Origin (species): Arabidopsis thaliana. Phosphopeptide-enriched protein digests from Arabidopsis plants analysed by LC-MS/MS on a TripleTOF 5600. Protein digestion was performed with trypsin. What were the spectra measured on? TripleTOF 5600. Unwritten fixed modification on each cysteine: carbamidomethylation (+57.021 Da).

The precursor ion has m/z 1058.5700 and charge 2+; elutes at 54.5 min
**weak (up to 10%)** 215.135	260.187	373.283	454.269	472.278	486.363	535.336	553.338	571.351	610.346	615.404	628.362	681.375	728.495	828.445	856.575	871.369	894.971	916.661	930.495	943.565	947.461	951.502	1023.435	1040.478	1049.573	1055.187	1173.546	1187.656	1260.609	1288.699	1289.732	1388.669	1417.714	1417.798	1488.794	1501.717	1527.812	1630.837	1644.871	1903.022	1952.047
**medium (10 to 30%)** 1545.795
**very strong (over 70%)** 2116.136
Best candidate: TILGSVGAETEDSQIELLLK
Chance of being right: 99%
Modifications: none
Formula: C92H158N22O34
Mass error: -2.7 ppm
Share of listed intensity explained: 90%
Bond coverage: 14 of 19
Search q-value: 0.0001
Measured neutral mass: 2115.125 Da
Peaks accounted for:
  373.283 y3
  486.363 y4
  615.404 y5
  728.495 y6
  943.565 y8
  1187.656 y10
  1288.699 y11
  1417.714 y12
  1488.794 y13
  1545.795 y14
  1644.871 y15
  894.971 y17++
  951.502 y18++
  215.135 b2
  472.278 b5
  571.351 b6
  628.362 b7
  828.445 b9
  1173.546 b12
  1260.609 b13
  1388.669 b14
  1501.717 b15
  1527.812 y14-H2O
  454.269 b5-H2O
  553.338 b6-H2O
  610.346 b7-H2O
  1952.047 b19-H2O
  1049.573 parent-H2O++
  2116.136 parent